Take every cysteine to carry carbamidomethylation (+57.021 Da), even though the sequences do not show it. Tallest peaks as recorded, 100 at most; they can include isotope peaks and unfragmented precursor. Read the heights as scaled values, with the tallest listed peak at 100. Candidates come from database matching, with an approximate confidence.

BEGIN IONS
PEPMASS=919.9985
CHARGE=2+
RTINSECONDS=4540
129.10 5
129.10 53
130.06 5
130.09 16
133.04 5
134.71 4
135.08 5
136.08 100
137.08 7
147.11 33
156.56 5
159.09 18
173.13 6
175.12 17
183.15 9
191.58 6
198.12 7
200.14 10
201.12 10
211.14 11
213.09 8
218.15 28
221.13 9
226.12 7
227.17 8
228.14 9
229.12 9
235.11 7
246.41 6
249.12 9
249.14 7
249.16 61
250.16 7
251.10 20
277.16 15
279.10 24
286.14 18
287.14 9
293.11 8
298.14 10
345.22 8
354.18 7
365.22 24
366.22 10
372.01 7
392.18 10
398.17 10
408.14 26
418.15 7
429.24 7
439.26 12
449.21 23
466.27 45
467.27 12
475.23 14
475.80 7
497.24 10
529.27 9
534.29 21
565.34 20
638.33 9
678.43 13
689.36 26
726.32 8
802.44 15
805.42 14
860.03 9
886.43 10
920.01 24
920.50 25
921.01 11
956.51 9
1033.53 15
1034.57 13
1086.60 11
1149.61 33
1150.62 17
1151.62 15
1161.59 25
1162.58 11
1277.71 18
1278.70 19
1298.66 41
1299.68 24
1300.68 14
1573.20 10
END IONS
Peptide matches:
1. YIDGLKDVEQLVTFAK: 0.99
Modifications: none
Formula: C85H135N19O26
Theoretical neutral mass: 1837.9826 Da
Precursor mass error: -0.1 ppm
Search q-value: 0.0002
Organism: Elysia crispata
Residues whose order the peaks leave open: Y1-I2, V8-E9
Fragment assignments: 147.11 [y1]; 218.15 [y2]; 365.22 [y3]; 466.27 [y4]; 565.34 [y5]; 678.43 [y6]; 1034.57 [y9]; 1149.61 [y10]; 1277.71 [y11]; 277.16 [b2]; 392.18 [b3]; 449.21 [b4]; 805.42 [b7]; 1033.53 [b9]; 1161.59 [b10]; 129.10 [y1-H2O]; 130.09 [y1-NH3]; 200.14 [y2-H2O]; 201.12 [y2-NH3]; 249.16 [a2]; 221.13 [int. TF-CO]; 229.12 [int. ID]; 249.12 [int. TF]; 286.14 [int. IDG]; 136.08 [Y immonium]; 137.08 [Y immonium isotope]; 250.16 [a2 isotope]; 366.22 [y3 isotope]; 467.27 [y4 isotope]; 1150.62 [y10 isotope]; 1151.62 [y10 2nd isotope]

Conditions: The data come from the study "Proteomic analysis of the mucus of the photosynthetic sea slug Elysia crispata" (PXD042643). The sample material stems from Elysia crispata. Recorded for this sample: material: mucus; time: adult. The digestion used trypsin. Acquisition details: instrument Q Exactive, fragmentation HCD.